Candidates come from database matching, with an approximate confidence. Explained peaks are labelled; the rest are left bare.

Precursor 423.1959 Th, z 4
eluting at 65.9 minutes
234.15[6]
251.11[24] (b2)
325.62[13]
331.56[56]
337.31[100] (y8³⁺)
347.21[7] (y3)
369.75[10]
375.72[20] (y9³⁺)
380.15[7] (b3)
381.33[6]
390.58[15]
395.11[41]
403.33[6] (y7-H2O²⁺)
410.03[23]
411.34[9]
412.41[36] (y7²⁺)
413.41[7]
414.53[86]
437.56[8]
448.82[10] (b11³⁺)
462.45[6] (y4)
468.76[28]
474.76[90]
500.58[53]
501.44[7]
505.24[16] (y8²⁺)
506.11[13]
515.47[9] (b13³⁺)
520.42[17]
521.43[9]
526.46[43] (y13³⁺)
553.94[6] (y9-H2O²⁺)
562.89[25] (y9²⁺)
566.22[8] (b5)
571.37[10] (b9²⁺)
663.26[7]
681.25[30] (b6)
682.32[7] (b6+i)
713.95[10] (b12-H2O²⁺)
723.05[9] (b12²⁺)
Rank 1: LHEGEDWHHSDTVK 99%
Modifications: none | Formula: C73H104N22O25 | Theoretical neutral mass: 1688.7543 Da | Bonds covered: 11 of 13 | Residues whose order the peaks leave open: G4-E5

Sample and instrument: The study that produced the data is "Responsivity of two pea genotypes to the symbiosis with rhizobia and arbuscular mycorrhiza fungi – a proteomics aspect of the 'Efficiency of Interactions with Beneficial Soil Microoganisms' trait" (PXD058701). The origin of the sample is Lathyrus oleraceus. Experimental condition: strain: k-3358 (low responsive); material: root; treatment: Rhizobium leguminosarum bv. viciae RCAM 1026 + arbuscular mycorrhizal fungi; time: 4 weeks growth; medium: non-sterile soil. The protein sample was treated with trypsin for digestion. Instrument used: LTQ Orbitrap. Fragmentation used: CID. Expect fragment mass errors of up to 0.5 m/z.